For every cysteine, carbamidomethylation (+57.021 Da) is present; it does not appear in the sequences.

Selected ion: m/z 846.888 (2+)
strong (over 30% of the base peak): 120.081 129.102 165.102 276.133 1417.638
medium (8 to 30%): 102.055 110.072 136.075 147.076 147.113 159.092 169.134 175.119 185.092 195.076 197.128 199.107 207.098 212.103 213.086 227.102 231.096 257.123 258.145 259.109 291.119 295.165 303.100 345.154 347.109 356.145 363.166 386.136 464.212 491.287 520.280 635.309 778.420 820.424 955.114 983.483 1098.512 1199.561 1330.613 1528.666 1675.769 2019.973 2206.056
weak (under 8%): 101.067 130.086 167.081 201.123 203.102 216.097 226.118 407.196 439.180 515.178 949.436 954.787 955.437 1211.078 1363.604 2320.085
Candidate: FQSMTDYGKDLMEK
Chance of being right: 99%
Molecular formula: C73H113N17O25S2; Theoretical neutral mass: 1691.7535 Da; Intensity explained: 47%; Cleavages seen: 10 of 13; Species: Mus musculus; Measured neutral mass: 1691.761 Da
Assignments:
* 120.08 = imm. F
* 129.10 = y1-H2O+
* 276.13 = b2+
* 1199.56 = y10+
* 983.48 = y8+
* 363.17 = b3+
* 102.06 = imm. E
* 820.42 = y7+
* 259.11 = b2-NH3+
* 136.08 = imm. Y
* 147.11 = y1+
* 1098.51 = y9+
* 1528.67 = b13-H2O+
* 635.31 = y5+
* 258.15 = y2-H2O+
* 345.15 = b3-H2O+
* 1330.61 = y11+
* 464.21 = int(DYGK)
* 520.28 = y4+
* 216.10 = int(QS)
* 130.09 = y1-NH3+
* 407.20 = y3+

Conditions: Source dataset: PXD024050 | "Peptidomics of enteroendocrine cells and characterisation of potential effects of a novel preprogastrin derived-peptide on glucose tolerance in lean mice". The sample was taken from Mus musculus. FACS-sorted cells or tissue homogenised in 6 M guanidine HCl, 80% acetonitrile precipitation, HLB µElution SPE, reduction and alkylation; nano-flow LC-MS/MS on Q Exactive Plus, data-dependent acquisition, PEAKS identification. Keep in mind that nobody digested this sample with a protease before measuring it.